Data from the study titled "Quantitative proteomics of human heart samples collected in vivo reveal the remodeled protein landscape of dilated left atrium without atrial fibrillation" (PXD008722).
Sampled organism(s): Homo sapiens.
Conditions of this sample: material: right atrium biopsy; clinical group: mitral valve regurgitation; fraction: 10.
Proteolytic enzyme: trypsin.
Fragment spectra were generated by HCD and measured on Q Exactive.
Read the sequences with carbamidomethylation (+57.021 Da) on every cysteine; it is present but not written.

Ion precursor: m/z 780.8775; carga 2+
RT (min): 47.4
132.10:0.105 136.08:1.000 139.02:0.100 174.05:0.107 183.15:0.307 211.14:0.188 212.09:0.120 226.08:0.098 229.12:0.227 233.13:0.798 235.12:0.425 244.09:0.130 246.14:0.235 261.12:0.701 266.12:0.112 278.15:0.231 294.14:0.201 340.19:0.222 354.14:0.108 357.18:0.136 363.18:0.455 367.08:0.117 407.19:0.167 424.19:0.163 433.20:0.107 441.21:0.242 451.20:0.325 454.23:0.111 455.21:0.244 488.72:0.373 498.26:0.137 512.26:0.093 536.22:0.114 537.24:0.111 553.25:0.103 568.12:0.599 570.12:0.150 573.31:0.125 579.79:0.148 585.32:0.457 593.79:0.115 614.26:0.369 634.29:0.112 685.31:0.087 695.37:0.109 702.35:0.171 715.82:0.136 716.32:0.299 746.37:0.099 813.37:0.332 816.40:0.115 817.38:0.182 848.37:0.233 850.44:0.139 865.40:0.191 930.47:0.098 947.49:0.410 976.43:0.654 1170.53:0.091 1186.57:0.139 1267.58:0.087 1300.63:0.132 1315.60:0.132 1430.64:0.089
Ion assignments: y1 132.10 | y2 246.14 | y5 585.32 | y7 850.44 | y8 947.49 | y10 1300.63 | b2 261.12 | b3 424.19 | b4 614.26 | b6 848.37 | b7 976.43 | b7 2+ 488.72 | b8 2+ 537.24 | b9 1186.57 | b9 2+ 593.79 | b10 1315.60 | y2-NH3 229.12 | y3-H2O 357.18 | y6-H2O 695.37 | y8-NH3 930.47 | a2 233.13 | PI-CO internal 183.15 | PI internal 211.14 | EN-H2O internal 226.08 | PH internal 235.12 | EN internal 244.09 | HQ internal 266.12 | PIE internal 340.19 | YW(+3.99) internal 354.14 | PHQ internal 363.18 | PYW(+3.99) internal 451.20 | PIEN internal 454.23 | W(+3.99)PHQ internal 553.25 | PHQPI internal 573.31 | PYW(+3.99)PH internal 685.31 | PHQPIE internal 702.35 | PYW(+3.99)PHQ internal 813.37 | imm(Y) 136.08
Match: YPYW(+3.99)PHQPIENL
Conf.: probable
Lower-ranked matches: none close
Mods: oxidation to kynurenine on W4; Mass error: -0.3 ppm; Backbone bonds with an ion: 10 of 11; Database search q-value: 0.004; Source protein: ATP synthase peripheral stalk subunit d, mitochondrial (ATP5PD, O75947); Organism: Homo sapiens; Neutral mass: 1559.740 Da